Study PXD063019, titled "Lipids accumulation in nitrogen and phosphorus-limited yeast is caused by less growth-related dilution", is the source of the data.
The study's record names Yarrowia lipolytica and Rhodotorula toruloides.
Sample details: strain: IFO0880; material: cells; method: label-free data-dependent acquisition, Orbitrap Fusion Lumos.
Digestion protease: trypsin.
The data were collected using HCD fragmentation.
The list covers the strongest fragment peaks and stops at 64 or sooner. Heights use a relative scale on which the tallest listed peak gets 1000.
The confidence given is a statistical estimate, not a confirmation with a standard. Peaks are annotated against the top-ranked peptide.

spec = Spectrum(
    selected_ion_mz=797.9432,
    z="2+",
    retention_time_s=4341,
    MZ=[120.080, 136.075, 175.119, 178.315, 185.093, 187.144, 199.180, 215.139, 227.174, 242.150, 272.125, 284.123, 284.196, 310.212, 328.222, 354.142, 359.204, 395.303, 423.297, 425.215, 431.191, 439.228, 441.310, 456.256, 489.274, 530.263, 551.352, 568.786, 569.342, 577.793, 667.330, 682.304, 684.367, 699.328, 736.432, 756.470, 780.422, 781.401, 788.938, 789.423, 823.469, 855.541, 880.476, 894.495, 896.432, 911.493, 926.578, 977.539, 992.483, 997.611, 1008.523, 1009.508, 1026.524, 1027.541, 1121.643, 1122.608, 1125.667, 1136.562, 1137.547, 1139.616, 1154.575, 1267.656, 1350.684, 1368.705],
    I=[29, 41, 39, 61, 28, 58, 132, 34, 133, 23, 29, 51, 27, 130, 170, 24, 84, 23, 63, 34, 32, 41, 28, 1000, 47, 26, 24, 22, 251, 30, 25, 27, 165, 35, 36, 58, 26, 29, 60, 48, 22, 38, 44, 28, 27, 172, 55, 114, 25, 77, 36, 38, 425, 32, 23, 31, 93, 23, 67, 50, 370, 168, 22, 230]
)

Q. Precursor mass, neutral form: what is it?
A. 1593.872 Da, obtained as 2 × (m/z − 1.00728).

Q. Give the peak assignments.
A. {"y1 +R": 175.119, "y3 +PS": 359.204, "y4 +P": 456.256, "y5 +L": 569.342, "y6 +D": 684.367, "y8 +NL": 911.493, "y9 +D": 1026.524, "y10 +Q": 1154.575, "y10++": 577.793, "y11 +L": 1267.656, "y12 +T": 1368.705, "b2 +LL": 227.174, "b3 +T": 328.222, "b4 +L": 441.310, "b10": 1139.616, "y4-NH3": 439.228, "y6-NH3": 667.330, "y10-H2O": 1136.562, "y10-NH3": 1137.547, "y10-H2O++": 568.786, "y12-H2O": 1350.684, "b3-H2O": 310.212, "b4-H2O": 423.297, "b5-H2O": 551.352, "b7-H2O": 780.422, "b7-NH3": 781.401, "b8-NH3": 894.495, "b9-H2O": 1008.523, "b9-NH3": 1009.508, "b10-NH3": 1122.608, "a2": 199.180, "precursor-H2O++": 788.938, "precursor-NH3++": 789.423, "int PS": 185.093, "int LT-CO": 187.144, "int LT": 215.139, "int LQ": 242.150}

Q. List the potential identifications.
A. LLTLQDNLDLPPSR - firm, 99%

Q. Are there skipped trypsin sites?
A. Missed sites: 0.

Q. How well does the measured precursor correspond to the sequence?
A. With a calculated m/z of 797.9436, the error comes to -0.5 ppm.